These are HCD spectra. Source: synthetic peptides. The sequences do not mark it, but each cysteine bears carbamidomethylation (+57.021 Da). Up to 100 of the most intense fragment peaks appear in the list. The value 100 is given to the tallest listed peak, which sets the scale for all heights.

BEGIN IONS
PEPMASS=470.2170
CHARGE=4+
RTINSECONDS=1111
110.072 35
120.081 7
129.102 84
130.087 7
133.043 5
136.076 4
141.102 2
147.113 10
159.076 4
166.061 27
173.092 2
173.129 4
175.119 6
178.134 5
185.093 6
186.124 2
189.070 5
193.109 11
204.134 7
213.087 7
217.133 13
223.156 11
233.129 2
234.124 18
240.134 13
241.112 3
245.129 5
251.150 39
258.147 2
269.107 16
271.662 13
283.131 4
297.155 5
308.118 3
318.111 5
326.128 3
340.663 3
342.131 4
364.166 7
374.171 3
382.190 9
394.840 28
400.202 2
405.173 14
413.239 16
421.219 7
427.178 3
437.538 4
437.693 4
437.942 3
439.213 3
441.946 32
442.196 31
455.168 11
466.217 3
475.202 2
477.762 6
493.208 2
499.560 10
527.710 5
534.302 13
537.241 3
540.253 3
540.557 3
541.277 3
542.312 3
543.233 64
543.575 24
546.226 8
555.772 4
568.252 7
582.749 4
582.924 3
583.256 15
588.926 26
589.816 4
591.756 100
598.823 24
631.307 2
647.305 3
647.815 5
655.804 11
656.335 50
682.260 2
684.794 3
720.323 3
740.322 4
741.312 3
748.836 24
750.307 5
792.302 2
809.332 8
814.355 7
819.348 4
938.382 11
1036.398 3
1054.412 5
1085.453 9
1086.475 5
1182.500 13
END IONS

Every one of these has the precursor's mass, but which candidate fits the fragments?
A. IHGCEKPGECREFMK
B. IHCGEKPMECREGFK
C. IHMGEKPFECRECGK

Option C.

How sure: very strong
Annotated peaks:
110.072,imm H
120.081,imm F
129.102,y1-H2O
130.087,y1-NH3
133.043,imm C(cam)
147.113,y1
186.124,y2-H2O
189.070,int(MG)
204.134,y2
217.133,int(PF-CO)
223.156,a2
240.134,int(EK-H2O)
241.112,int(HM-CO)
245.129,int(PF)
251.150,b2
258.147,int(EK)
269.107,int(HM)
318.111,int(MGE)
326.128,int(HMG)
364.166,y3
374.171,int(PFE)
382.190,b3
394.840,y9 3+
405.173,y6 2+
437.538,y10 3+
439.213,b4
441.946,y14 4+
442.196,y14 4+ M+1
455.168,int(HMGE)
475.202,y4-H2O
493.208,y4
499.560,y12 3+
543.233,y8 2+
568.252,b5
582.749,y9-H2O 2+
588.926,y14 3+
591.756,y9 2+
655.804,y10 2+
720.323,y11 2+
740.322,y12-NH3 2+
748.836,y12 2+
809.332,y6
814.355,y13 2+
819.348,int(PFECRE)
938.382,y7
1085.453,y8
1182.500,y9